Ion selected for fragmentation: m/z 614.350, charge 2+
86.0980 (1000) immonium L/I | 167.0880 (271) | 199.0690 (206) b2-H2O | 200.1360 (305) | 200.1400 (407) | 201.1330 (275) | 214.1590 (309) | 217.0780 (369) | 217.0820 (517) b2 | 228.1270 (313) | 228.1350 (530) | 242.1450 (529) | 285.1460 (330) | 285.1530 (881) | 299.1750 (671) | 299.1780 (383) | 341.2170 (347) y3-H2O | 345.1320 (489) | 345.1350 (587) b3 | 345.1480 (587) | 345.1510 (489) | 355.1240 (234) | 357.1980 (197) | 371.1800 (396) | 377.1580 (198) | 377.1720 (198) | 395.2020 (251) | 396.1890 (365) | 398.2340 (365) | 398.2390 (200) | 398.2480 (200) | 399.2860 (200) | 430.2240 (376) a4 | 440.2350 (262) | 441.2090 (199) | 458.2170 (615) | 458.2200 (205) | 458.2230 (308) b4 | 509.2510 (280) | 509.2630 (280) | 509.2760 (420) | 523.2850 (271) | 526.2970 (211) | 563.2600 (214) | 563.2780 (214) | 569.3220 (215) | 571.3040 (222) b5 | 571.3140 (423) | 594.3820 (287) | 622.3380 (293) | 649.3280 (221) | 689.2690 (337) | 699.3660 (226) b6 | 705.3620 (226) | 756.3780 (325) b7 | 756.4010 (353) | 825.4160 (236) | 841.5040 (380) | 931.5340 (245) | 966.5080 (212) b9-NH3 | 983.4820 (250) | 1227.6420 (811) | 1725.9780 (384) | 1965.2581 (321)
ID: SEQLLQGLNLL
How sure: confident
Lower-ranked matches: none
Modifications: none; Cleavages seen: 6 of 10; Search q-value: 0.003; From protein: Kelch-like protein 28 (KLHL28, Q9NXS3); Location: 18-28; Protein's organism: Homo sapiens; Observed mass: 1226.685 Da

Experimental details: Organism(s): Homo sapiens. Non-denaturing cell lysis, MHC class I immunoaffinity purification with pan-HLA class I antibody W6/32, acid elution of peptides, fractionation into 9 peptide pools per line; DDA on a SCIEX TripleTOF 5600+. Sample conditions: strain: LCL 721.220; material: B-lymphoblast cell line; genotype: HLA-B*44:05 with tapasin; extract: MHC class I immunoaffinity purified peptides, acid eluted; fraction: 1. Data were acquired on peptides that had not been treated with a protease. These spectra were measured on TripleTOF 5600.